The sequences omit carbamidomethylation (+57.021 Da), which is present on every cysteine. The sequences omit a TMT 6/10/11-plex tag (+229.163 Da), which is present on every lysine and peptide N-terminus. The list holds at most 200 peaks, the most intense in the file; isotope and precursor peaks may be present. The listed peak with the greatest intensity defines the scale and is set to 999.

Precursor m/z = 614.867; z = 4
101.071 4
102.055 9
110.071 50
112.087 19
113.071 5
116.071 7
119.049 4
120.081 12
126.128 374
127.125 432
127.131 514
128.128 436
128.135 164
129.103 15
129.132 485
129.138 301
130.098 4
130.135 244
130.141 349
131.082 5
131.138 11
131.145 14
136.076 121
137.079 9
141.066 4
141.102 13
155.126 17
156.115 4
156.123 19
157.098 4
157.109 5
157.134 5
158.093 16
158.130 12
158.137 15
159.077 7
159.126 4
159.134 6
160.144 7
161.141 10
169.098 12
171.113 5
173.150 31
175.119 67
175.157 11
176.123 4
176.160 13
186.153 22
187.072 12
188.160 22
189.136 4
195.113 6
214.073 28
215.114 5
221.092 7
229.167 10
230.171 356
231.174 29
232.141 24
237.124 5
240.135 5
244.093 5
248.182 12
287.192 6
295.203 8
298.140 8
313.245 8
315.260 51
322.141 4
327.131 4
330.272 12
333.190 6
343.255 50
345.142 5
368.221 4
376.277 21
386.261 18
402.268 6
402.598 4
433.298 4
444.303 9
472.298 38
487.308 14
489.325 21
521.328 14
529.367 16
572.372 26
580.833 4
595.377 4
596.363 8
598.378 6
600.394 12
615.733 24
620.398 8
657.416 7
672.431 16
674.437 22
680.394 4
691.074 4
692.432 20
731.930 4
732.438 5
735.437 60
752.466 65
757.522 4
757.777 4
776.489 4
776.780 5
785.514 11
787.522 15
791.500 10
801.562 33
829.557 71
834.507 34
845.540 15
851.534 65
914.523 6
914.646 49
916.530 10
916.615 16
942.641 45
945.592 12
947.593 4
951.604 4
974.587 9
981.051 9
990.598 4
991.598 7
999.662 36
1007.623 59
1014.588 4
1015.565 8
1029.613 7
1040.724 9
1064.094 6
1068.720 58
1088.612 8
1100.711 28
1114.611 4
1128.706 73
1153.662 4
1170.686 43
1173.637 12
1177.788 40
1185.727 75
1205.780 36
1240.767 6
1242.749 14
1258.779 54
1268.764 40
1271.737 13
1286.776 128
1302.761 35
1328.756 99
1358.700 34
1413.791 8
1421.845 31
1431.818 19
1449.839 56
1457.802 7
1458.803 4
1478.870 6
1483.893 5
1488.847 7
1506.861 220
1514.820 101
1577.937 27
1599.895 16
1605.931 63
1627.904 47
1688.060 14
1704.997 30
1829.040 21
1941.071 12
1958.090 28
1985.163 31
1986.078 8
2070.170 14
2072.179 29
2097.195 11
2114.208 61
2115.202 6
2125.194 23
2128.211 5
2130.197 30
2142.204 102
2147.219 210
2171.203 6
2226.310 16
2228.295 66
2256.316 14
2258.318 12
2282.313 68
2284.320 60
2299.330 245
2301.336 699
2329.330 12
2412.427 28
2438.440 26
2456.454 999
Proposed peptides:
1) IEKIGEGTYGVVYKGR (99%)
Calculated mass: 2455.4407 Da; Intensity explained: 71%; Bonds covered: 15 of 15; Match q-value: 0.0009; Taxon: Homo sapiens; Residues whose order the peaks leave open: none
Assigned peaks: y1 (175.119); y2 (232.141); y3++ (295.203); y4 (752.466); y5 (851.534); y7 (1007.623); y8 (1170.686); y9 (1271.737); y10 (1328.756); y11 (1457.802); y12 (1514.820); y13 (1627.904); y14 (1985.163); y15 (2114.208); b1 (343.255); b2 (472.298); b3 (829.557); b4 (942.641); b5 (999.662); b6 (1128.706); b7 (1185.727); b8 (1286.776); b9 (1449.839); b10 (1506.861); b11 (1605.931); b12 (1704.997); y1-H2O (157.109); y1-NH3 (158.093); y2-NH3 (215.114); y3-NH3 (572.372); y4-NH3 (735.437); y4-NH3++ (368.221); y5-NH3 (834.507); y7-NH3 (990.598); y8-NH3 (1153.662); y15-NH3 (2097.195); b8-H2O (1268.764); b9-H2O (1431.818); b10-H2O (1488.847); a1 (315.260); a2 (444.303); a3 (801.562); a4 (914.646); a6 (1100.711); a8 (1258.779); a9 (1421.845); a10 (1478.870); a11 (1577.937); parent (2456.454); int. GEG (244.093); int. GTY (322.141); int. GEGT (345.142); int. EKI (600.394); int. VYK (620.398); int. EKIG (657.416); E immonium (102.055); R-NH3 immonium (112.087); Y immonium (136.076); tag ion (230.171); reporter (126.128); reporter (127.125); reporter (127.131); reporter (128.128); reporter (128.135); reporter (129.132); reporter (129.138); reporter (130.135); reporter (130.141); reporter (131.138); reporter (131.145); Y immonium 13C (137.079); y1 13C (176.123); tag ion 13C (231.174); y11 13C (1458.803); y15 13C (2115.202)

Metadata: Sample organism: Homo sapiens. Sample details: strain: iPSC line with NKX2-1 GFP and SFTPC tdTomato reporters; material: iPSC-derived alveolar epithelial type 2 cells; genotype: doxycycline-inducible KRAS G12D in AAVS1; extract: whole proteome; tmt mix: doxycycline vs vehicle. Digestion: trypsin. The instrument in this experiment was Q Exactive HF-X. The peak lists were processed by MaxQuant, which moves fragments of known charge to their 1+ m/z.